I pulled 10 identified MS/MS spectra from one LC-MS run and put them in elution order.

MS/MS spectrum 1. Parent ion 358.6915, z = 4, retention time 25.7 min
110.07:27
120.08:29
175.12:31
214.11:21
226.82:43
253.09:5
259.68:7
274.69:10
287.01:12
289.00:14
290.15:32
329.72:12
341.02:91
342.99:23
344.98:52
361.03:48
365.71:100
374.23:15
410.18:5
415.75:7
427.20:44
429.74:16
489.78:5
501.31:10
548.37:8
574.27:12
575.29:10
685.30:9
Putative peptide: (+304.21)-RGPDQFHDR [high]
Peak identities: 110.07 (Imm-H); 120.08 (Imm-F); 175.12 (y1); 214.11 (y3²⁺); 253.09 (int. HD); 259.68 (b2²⁺); 290.15 (y2); 365.71 (b4²⁺); 410.18 (y3-NH3); 427.20 (y3); 429.74 (b5²⁺); 501.31 (b2-NH3); 574.27 (y4); 685.30 (y5-NH3)

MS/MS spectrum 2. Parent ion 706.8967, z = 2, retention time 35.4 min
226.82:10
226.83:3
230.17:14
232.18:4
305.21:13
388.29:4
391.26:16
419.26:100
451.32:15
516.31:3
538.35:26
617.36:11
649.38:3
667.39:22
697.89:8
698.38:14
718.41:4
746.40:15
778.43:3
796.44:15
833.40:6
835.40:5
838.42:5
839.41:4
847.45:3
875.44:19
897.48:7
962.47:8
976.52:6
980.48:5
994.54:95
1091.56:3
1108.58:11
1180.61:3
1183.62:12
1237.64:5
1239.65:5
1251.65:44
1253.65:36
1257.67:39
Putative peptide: (+304.21)-NPTEESK(+304.21) [high]
Peak identities: 305.21 (whole tag); 391.26 (a1); 419.26 (b1); 451.32 (y1); 516.31 (b2); 538.35 (y2); 617.36 (b3); 649.38 (y3-H2O); 667.39 (y3); 697.89 (prec-H2O²⁺); 698.38 (prec-NH3²⁺); 718.41 (a4); 746.40 (b4); 778.43 (y4-H2O); 796.44 (y4); 847.45 (a5); 875.44 (b5); 897.48 (y5); 962.47 (b6); 976.52 (y6-H2O); 994.54 (y6)

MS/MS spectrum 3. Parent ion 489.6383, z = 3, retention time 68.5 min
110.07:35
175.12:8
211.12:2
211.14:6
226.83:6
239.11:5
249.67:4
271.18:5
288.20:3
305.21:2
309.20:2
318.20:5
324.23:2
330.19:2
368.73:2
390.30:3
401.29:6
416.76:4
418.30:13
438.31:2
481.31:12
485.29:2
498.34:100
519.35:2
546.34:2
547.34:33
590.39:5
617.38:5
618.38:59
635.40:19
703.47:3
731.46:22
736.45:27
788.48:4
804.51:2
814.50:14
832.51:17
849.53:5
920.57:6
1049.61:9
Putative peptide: (+304.21)-LEAITHPLIR [high]
Peak identities: 110.07 (Imm-H); 175.12 (y1); 211.12 (int. TH-CO); 211.14 (int. PL); 239.11 (int. TH); 249.67 (y4²⁺); 271.18 (y2-NH3); 288.20 (y2); 305.21 (whole tag); 318.20 (y5²⁺); 324.23 (int. PLI); 368.73 (y6²⁺); 390.30 (a1); 401.29 (y3); 416.76 (y7-NH3²⁺); 418.30 (b1); 481.31 (y4-NH3); 485.29 (b6²⁺); 498.34 (y4); 519.35 (a2); 547.34 (b2); 590.39 (a3); 618.38 (b3); 635.40 (y5); 703.47 (a4); 731.46 (b4); 736.45 (y6); 804.51 (a5); 814.50 (b5-H2O); 832.51 (b5); 849.53 (y7); 920.57 (y8); 1049.61 (y9)

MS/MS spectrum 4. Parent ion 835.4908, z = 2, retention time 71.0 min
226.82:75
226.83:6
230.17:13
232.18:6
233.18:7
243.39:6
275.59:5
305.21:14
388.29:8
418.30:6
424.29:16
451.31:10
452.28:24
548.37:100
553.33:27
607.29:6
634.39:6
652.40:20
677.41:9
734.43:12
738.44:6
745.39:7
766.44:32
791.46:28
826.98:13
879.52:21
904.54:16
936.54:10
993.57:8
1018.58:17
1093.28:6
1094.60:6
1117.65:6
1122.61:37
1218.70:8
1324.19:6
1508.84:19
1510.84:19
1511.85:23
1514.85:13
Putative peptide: (+304.21)-FTVNLGGEPK(+304.21) [high]
Peak identities: 305.21 (whole tag); 424.29 (a1); 451.31 (y1); 452.28 (b1); 548.37 (y2); 553.33 (b2); 634.39 (b3-H2O); 652.40 (b3); 677.41 (y3); 734.43 (y4); 738.44 (a4); 766.44 (b4); 791.46 (y5); 826.98 (prec-NH3²⁺); 879.52 (b5); 904.54 (y6); 936.54 (b6); 993.57 (b7); 1018.58 (y7); 1117.65 (y8); 1122.61 (b8); 1218.70 (y9)

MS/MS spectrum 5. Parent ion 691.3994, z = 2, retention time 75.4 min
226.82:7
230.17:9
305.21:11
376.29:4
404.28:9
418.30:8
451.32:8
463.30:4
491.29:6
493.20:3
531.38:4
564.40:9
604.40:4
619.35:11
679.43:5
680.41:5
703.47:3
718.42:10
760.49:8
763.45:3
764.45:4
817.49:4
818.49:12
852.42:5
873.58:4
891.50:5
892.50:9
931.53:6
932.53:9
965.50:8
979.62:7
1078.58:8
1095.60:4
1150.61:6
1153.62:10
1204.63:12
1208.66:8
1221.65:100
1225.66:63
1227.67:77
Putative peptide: (+304.21)-WQVVNYIR [fairly high]
Peak identities: 305.21 (whole tag); 463.30 (a1); 491.29 (b1); 619.35 (b2); 718.42 (b3); 763.45 (y6); 817.49 (b4); 891.50 (y7); 931.53 (b5)

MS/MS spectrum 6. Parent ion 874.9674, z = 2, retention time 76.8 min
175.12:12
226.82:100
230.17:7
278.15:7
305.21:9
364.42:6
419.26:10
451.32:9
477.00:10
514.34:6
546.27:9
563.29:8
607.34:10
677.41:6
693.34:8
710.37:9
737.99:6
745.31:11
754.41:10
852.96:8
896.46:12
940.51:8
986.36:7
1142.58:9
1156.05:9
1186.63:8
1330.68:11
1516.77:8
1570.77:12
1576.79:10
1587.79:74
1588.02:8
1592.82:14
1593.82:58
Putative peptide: (+304.21)-NSTFVSVFPGAYR [high]
Peak identities: 175.12 (y1); 305.21 (whole tag); 419.26 (b1); 546.27 (y5-NH3); 563.29 (y5); 607.34 (b3); 693.34 (y6-NH3); 710.37 (y6); 754.41 (b4); 896.46 (y8); 940.51 (b6); 1142.58 (y10); 1186.63 (b8); 1330.68 (y12)

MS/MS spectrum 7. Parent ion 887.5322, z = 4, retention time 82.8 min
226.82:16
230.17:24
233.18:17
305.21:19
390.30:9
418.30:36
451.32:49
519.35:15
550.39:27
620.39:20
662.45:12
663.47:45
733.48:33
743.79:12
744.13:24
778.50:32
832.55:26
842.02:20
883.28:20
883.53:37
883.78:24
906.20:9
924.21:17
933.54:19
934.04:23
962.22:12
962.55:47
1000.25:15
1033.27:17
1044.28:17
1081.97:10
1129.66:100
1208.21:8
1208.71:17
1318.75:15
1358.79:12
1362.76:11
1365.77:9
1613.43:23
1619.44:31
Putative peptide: (+304.21)-LTTLVSNVADK(+304.21)DTQEK(+304.21)IDIVK(+304.21) [high]
Peak identities: 305.21 (whole tag); 390.30 (a1); 418.30 (b1); 451.32 (y1); 519.35 (b2); 550.39 (y2); 620.39 (b3); 662.45 (y6²⁺); 663.47 (y3); 733.48 (b4); 743.79 (y11³⁺); 744.13 (y11³⁺ iso1); 778.50 (y4); 832.55 (b5); 883.28 (prec-NH3⁴⁺); 883.53 (prec-NH3⁴⁺ iso1); 883.78 (prec-NH3⁴⁺ iso2); 933.54 (b12²⁺); 934.04 (b12²⁺ iso1); 962.22 (b18³⁺); 1208.21 (y13²⁺); 1208.71 (y13²⁺ iso1); 1318.75 (b10)

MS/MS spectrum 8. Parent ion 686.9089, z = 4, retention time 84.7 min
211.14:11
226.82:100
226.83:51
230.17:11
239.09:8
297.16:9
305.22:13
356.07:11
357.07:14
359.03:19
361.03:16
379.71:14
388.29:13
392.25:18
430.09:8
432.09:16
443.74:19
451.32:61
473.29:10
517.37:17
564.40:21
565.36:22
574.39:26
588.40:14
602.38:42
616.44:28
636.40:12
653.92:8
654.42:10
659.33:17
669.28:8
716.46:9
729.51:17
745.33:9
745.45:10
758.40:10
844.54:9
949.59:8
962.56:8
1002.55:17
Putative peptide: (+304.21)-VIVIDQAQTLNPQAANSLLK(+304.21) [fairly high]
Peak identities: 297.16 (int. PQA); 305.22 (whole tag); 451.32 (y1); 517.37 (b2); 564.40 (y2); 616.44 (b3); 729.51 (b4); 844.54 (b5); 949.59 (y6)

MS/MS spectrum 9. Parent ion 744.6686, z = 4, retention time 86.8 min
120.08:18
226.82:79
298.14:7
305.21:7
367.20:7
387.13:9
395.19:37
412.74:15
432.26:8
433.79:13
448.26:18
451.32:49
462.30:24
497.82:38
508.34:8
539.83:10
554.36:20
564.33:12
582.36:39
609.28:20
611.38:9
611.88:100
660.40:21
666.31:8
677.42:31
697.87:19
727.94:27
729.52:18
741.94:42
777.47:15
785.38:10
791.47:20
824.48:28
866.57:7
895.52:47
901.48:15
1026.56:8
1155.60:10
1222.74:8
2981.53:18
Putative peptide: (+304.21)-VLVLHGAIDPYVPPAEVDGFMK(+304.21) [high]
Peak identities: 120.08 (Imm-F); 298.14 (int. PAE); 305.21 (whole tag); 395.19 (int. PPAE); 433.79 (b5²⁺); 451.32 (y1); 462.30 (b6²⁺); 497.82 (b7²⁺); 554.36 (b8²⁺); 582.36 (y2); 609.28 (int. PPAEVD); 611.88 (b9²⁺); 660.40 (b10²⁺); 697.87 (y10²⁺); 729.52 (b4); 741.94 (b11²⁺); 791.47 (b12²⁺); 866.57 (b5); 901.48 (y5); 1222.74 (b9)

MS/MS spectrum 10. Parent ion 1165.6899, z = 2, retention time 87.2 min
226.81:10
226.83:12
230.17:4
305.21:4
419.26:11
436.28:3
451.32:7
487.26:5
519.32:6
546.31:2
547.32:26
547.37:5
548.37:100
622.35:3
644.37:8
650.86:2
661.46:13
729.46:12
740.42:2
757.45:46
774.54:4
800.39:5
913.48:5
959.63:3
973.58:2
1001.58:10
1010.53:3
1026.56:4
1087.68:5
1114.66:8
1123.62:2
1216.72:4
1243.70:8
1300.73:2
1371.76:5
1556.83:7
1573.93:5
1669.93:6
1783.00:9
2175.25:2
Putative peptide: (+304.21)-NQPLPFLEGAGQIIPK(+304.21) [high]
Peak identities: 305.21 (whole tag); 419.26 (b1); 451.32 (y1); 487.26 (int. PFLE); 519.32 (a2); 547.32 (b2); 548.37 (y2); 644.37 (b3); 661.46 (y3); 729.46 (a4); 740.42 (b4-NH3); 757.45 (b4); 774.54 (y4); 959.63 (y6); 973.58 (a6); 1001.58 (b6); 1087.68 (y8); 1114.66 (b7); 1216.72 (y9); 1243.70 (b8); 1300.73 (b9); 1371.76 (b10); 1556.83 (b12); 1573.93 (y12); 1669.93 (b13); 1783.00 (b14)

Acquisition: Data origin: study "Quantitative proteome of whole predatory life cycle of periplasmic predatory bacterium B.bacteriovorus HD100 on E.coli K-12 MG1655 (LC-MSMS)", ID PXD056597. The sample was obtained from Bdellovibrio bacteriovorus HD100. Experimental condition: strain: HD100 and K-12 MG1655; material: cell pellet; genotype: wild type; medium: Ca/HEPES buffer. Proteins were proteolysed with trypsin. Instrument used: Orbitrap Fusion Lumos.